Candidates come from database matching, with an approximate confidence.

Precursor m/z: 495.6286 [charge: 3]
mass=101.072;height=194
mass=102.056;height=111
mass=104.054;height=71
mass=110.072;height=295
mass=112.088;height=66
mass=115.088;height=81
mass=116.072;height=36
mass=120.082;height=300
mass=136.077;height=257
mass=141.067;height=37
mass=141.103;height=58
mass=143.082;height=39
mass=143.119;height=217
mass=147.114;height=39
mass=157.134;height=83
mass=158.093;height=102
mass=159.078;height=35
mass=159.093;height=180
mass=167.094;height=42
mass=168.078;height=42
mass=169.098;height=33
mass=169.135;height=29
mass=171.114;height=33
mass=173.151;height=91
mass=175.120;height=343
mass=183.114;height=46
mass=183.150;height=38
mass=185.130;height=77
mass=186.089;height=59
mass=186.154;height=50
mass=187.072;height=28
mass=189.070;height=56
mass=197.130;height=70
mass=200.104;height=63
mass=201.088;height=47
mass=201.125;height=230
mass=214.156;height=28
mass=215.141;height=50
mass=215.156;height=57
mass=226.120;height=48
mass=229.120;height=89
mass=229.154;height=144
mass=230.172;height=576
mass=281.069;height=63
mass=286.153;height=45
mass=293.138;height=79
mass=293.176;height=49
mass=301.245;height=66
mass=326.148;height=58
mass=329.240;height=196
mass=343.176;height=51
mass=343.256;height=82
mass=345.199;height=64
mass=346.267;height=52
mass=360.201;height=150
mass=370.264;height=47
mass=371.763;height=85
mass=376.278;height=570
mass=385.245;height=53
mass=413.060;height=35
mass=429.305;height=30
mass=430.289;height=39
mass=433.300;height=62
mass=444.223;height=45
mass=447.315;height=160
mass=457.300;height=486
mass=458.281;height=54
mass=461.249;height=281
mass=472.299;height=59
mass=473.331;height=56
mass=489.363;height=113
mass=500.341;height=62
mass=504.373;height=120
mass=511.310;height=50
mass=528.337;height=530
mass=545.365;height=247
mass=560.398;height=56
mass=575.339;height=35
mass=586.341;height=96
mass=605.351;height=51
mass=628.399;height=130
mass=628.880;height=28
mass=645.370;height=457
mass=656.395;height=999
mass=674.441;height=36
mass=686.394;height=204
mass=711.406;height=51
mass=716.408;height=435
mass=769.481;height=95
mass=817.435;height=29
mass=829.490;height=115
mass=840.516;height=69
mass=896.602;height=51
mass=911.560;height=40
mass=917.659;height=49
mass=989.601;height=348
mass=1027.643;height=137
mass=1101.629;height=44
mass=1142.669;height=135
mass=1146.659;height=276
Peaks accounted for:
y1	175.120
y3	360.201
y4	461.249
y6	645.370
y7	716.408
y8	829.490
b1	329.240
b2	457.300
b3	528.337
b4	656.395
b5	769.481
b6	840.516
b7	911.560
y1-NH3	158.093
y2-NH3	286.153
y3-NH3	343.176
y4-NH3	444.223
b3-NH3	511.310
a1	301.245
a2	429.305
a3	500.341
a4	628.399
immonium Q	101.072
immonium R-NH3	112.088
intact tag	230.172
ID: [TMT6plex]-VQAQIAALTGQR
Confidence: 99%
Modifications: a TMT 6/10/11-plex tag on the N-terminus
Calculated mass: 1483.8674 Da
Mass error: -2.3 ppm
Matched intensity: 44%
Source protein: Chromosome partition protein Smc (smc, Q0KA09)

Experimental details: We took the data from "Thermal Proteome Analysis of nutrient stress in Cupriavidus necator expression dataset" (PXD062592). The analysed material came from Cupriavidus necator H16. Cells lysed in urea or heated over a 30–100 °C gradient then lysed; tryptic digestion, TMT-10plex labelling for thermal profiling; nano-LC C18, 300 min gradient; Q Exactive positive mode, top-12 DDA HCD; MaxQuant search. Conditions of this sample: strain: H16; material: cells. Proteins were digested with trypsin. Data were collected on Q Exactive. The software merged each recognised isotope cluster into one peak at charge 1.